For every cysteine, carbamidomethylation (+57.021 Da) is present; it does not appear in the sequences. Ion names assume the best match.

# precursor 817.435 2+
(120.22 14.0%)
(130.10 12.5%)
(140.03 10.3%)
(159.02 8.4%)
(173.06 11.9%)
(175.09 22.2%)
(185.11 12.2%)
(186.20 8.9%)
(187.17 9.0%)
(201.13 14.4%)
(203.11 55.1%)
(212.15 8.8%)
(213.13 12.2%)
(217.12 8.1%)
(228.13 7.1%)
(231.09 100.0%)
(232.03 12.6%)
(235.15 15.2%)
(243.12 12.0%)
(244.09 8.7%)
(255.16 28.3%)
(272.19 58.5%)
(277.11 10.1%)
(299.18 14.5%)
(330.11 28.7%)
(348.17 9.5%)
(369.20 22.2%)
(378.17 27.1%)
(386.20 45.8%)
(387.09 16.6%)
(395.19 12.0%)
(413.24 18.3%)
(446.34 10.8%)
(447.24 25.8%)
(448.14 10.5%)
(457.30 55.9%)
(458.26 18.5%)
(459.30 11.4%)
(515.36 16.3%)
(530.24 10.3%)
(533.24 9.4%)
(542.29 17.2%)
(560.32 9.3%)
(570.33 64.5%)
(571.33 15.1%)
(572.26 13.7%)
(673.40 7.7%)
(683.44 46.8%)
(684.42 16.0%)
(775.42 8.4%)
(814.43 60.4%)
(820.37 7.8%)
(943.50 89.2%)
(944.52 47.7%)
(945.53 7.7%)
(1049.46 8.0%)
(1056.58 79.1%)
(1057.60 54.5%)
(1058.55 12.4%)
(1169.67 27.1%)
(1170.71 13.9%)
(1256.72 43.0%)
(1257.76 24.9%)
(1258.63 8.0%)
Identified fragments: 175.09: y1+ +R, 272.19: y2+ +P, 386.20: y3+ +N, 457.30: y4+ +A, 570.33: y5+ +I, 683.44: y6+ +L, 814.43: y7+ +M, 943.50: y8+ +E, 1056.58: y9+ +L, 1169.67: y10+ +L, 1256.72: y11+ +S, 231.09: b2+ +TE, 378.17: b3+ +F, 820.37: b7+, 255.16: y2-NH3+, 369.20: y3-NH3+, 213.13: b2-H2O+, 447.24: b4-H2O+, 560.32: b5-H2O+, 673.40: b6-H2O+, 203.11: a2+, 120.22: imm. F, 387.09: y3+ isotope, 448.14: b4-H2O+ isotope, 458.26: y4+ isotope, 571.33: y5+ isotope, 684.42: y6+ isotope, 944.52: y8+ isotope, 1057.60: y9+ isotope, 1170.71: y10+ isotope, 1257.76: y11+ isotope
Ranked matches: {"TEFSLLEMLIANPR": 0.99}
PTMs: none
Formula: C73H120N18O22S
Calculated mass: 1632.8545 Da
Protein: Response regulator MprA (mprA, A0R3I8)
Residues: 158-171
Species: Mycolicibacterium smegmatis
Precursor neutral mass: 1632.855 Da
Order not shown by the fragments: T1-E2

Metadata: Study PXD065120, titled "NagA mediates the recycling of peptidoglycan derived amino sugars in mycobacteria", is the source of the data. Sample from Mycolicibacterium smegmatis. Sample conditions: material: whole cells; medium: Middlebrook 7H9; time: mid-exponential phase (OD600 0.8); genotype: wild type. The peptides come from proteins digested with trypsin. Spectra from Orbitrap Fusion. Fragment masses are of low resolution, good to about 0.5 m/z.